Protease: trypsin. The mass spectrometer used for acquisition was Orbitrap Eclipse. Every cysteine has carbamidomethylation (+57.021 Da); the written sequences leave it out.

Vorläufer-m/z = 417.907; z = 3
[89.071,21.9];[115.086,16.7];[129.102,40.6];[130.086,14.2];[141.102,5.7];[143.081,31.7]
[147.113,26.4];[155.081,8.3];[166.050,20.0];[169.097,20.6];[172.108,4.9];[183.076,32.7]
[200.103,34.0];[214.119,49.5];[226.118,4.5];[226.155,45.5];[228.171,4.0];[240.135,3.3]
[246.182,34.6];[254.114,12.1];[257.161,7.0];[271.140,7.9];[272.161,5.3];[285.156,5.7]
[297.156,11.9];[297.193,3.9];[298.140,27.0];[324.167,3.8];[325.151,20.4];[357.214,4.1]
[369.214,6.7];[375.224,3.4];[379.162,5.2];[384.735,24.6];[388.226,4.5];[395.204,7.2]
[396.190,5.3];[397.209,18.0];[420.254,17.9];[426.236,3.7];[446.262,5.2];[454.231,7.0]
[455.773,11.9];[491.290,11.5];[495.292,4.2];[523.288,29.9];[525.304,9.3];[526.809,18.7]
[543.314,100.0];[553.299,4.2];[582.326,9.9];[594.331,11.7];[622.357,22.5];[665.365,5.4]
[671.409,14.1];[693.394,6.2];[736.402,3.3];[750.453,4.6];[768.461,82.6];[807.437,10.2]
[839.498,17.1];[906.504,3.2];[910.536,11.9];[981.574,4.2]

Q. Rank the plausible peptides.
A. AQAAAAPKPAEVK [98%]

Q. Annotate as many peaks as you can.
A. 147.113 [y1], 246.182 [y2], 375.224 [y3], 446.262 [y4], 543.314 [y5], 272.161 [y5 2+], 671.409 [y6], 768.461 [y7], 384.735 [y7 2+], 839.498 [y8], 420.254 [y8 2+], 910.536 [y9], 455.773 [y9 2+], 981.574 [y10], 491.290 [y10 2+], 526.809 [y11 2+], 200.103 [b2], 271.140 [b3], 553.299 [b12 2+], 129.102 [y1-H2O], 130.086 [y1-NH3], 228.171 [y2-H2O], 357.214 [y3-H2O], 525.304 [y5-H2O], 750.453 [y7-H2O], 582.326 [y12-NH3 2+], 183.076 [b2-NH3], 254.114 [b3-NH3], 324.167 [b4-H2O], 325.151 [b4-NH3], 395.204 [b5-H2O], 396.190 [b5-NH3], 172.108 [a2], 115.086 [internal-AA-CO], 141.102 [internal-AP-CO], 143.081 [internal-AA], 169.097 [internal-AP], 214.119 [internal-AAA], 226.155 [internal-PK], 240.135 [internal-AAP], 285.156 [internal-AAAA], 297.193 [internal-APK], 298.140 [internal-PAE], 397.209 [internal-PAEV], 426.236 [internal-KPAE], 523.288 [internal-PKPAE], 622.357 [internal-PKPAEV]

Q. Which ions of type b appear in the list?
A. b2, b3 and b12.

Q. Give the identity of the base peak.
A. What appears at m/z 543.314 is y5, namely the last 5 residues (PAEVK), charge 1+.

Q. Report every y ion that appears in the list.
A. y1, y2, y3, y4, y5, y6, y7, y8, y9, y10 and y11.